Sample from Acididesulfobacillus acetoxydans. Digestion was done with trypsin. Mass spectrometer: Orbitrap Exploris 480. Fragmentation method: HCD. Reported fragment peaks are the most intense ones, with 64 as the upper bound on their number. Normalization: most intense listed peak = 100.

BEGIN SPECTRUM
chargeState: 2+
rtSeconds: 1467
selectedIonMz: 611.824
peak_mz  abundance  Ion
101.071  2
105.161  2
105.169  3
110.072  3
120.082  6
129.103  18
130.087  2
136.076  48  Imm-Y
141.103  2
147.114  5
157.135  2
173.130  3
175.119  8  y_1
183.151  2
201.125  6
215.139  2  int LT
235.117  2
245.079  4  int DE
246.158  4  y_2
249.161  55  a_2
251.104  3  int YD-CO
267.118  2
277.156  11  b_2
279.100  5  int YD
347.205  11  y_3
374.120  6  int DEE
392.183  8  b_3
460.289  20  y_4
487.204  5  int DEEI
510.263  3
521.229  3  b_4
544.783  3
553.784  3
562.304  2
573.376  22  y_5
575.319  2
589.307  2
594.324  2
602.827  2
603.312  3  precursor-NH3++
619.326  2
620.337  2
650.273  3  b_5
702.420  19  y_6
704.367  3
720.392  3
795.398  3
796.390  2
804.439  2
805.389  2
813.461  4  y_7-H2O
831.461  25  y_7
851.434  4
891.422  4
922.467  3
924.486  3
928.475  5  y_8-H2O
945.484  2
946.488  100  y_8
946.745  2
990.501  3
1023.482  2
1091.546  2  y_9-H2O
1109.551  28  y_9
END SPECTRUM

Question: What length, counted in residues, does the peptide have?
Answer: Peptide length = 10 residues.

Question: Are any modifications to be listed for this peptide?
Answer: The answer is no.

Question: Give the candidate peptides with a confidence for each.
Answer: LYDEEILTAR
Estimated probability: 0.99